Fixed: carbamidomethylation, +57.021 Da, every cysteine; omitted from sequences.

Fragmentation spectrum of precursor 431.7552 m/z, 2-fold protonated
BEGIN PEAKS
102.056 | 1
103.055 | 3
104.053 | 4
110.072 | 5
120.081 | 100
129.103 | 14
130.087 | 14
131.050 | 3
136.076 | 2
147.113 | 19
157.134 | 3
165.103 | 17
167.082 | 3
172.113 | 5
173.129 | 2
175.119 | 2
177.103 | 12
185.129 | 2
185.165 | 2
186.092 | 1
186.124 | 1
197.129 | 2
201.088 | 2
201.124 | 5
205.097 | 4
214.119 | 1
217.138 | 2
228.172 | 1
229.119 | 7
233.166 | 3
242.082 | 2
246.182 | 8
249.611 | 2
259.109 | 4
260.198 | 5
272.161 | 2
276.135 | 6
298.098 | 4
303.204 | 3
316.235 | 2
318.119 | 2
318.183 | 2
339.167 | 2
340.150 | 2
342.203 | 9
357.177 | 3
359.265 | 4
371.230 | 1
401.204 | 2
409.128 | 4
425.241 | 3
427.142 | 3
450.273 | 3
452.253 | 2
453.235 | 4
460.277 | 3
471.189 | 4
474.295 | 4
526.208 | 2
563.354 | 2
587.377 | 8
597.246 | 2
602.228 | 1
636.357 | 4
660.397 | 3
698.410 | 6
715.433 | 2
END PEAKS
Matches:
1. FQLDLVK (99%)
Modifications: none | Calculated monoisotopic mass: 861.4960 Da | Error: -0.2 ppm | Bonds covered: 6 of 6 | Source protein: Uncharacterized protein (NCU02972, Q1K949) | Position in protein: 374-380 | Organism: Neurospora crassa | Order not shown by the fragments: none
Annotation: y1 (147.113), y2 (246.182), y3 (359.265), y4 (474.295), y5 (587.377), y6 (715.433), b2 (276.135), y1-H2O (129.103), y1-NH3 (130.087), y2-H2O (228.172), y6-NH3 (698.410), b2-NH3 (259.109), int LD-CO (201.124), int LD (229.119), int LDL (342.203), int QLD (357.177), Imm-F (120.081)

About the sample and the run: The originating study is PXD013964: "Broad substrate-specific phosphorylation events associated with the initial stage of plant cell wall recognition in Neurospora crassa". The sample was obtained from Neurospora crassa. Cleavage enzyme: trypsin. Mass spectrometer used: Q Exactive.